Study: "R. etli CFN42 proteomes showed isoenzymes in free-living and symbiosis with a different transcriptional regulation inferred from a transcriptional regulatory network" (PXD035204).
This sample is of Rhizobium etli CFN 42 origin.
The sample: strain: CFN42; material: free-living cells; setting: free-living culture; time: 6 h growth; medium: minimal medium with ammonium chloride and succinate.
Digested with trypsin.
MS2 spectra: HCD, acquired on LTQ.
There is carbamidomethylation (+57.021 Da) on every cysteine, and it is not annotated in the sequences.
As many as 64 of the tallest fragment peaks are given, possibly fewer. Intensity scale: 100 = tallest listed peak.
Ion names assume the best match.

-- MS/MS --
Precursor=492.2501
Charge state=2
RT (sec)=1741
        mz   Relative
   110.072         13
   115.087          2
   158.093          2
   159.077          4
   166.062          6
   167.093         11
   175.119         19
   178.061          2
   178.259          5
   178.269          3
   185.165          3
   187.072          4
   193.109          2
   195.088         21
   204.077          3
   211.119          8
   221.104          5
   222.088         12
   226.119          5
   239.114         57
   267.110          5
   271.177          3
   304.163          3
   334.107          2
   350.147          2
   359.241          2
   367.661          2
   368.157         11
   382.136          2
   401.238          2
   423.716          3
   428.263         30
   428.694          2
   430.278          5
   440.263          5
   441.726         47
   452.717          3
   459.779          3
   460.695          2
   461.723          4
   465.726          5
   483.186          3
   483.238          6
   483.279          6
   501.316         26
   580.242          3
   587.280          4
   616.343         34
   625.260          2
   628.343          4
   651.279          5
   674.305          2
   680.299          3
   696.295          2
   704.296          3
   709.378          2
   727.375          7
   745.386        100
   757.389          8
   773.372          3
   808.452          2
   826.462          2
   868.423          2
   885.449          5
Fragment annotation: y1 +R = 175.119 | y3 +AL = 359.241 | y4 +A = 430.278 | y5 +A = 501.316 | y6 +D = 616.343 | y7 +E = 745.386 | y8^2 +H = 441.726 | b2 +TH = 239.114 | b3 +E = 368.157 | b4 +D = 483.186 | b6 +AA = 625.260 | b7 +A = 696.295 | y1-NH3 = 158.093 | y2-NH3 = 271.177 | y7-H2O = 727.375 | b2-H2O = 221.104 | b3-H2O = 350.147 | a2 = 211.119 | int. DA-CO = 159.077 | int. DA = 187.072 | int. HE = 267.110 | int. HED = 382.136 | Imm-H = 110.072
Call: THEDAAALR, probability 99%
Mods: none
Formula: C40H66N14O15
Monoisotopic mass: 982.4832 Da
Error: +2.5 ppm
Bond coverage: 8 of 8
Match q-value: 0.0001
Species: Rhizobium etli
Residues the ladder does not order: none